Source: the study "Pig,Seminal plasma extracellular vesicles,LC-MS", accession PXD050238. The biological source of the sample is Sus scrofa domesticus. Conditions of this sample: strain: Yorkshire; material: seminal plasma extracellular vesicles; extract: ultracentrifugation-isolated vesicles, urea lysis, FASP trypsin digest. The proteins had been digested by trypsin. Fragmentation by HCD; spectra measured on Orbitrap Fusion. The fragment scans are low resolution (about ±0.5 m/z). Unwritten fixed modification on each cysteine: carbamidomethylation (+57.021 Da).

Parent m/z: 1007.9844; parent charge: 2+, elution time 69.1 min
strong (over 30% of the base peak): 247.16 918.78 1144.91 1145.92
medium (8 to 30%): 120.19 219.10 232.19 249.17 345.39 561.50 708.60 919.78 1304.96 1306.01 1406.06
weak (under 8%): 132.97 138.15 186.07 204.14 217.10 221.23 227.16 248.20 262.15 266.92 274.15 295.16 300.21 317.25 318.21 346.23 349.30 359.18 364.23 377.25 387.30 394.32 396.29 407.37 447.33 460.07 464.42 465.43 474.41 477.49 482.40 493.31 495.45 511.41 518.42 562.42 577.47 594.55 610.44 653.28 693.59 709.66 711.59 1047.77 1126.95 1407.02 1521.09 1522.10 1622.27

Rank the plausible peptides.
VFFTDTCPEPLFSELGR - 99%

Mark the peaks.
120.19 [imm F], 219.10 [a2], 232.19 [y2], 247.16 [b2], 345.39 [y3], 394.32 [b3], 460.07 [y8^2], 474.41 [y4], 477.49 [b4-H2O], 495.45 [b4], 561.50 [y5], 562.42 [y5+i], 610.44 [b5], 653.28 [y11^2], 693.59 [b6-H2O], 708.60 [y6], 709.66 [y6+i], 711.59 [b6], 918.78 [y8], 919.78 [y8+i], 1047.77 [y9], 1144.91 [y10], 1145.92 [y10+i], 1304.96 [y11], 1306.01 [y11+i], 1406.06 [y12], 1407.02 [y12+i], 1521.09 [y13], 1522.10 [y13+i]

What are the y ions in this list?
y2, y3, y4, y5, y6, y8, y9, y10, y11, y12 and y13.

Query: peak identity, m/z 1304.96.
m/z 1304.96 is assigned as y11, that is, the last 11 residues (CPEPLFSELGR), charge 1+.

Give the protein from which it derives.
Syntaxin-binding protein 1 (A0A480K7E6), residues 119 to 135; number of other genes with the same peptide: 2.

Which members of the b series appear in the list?
b2, b3, b4, b5 and b6.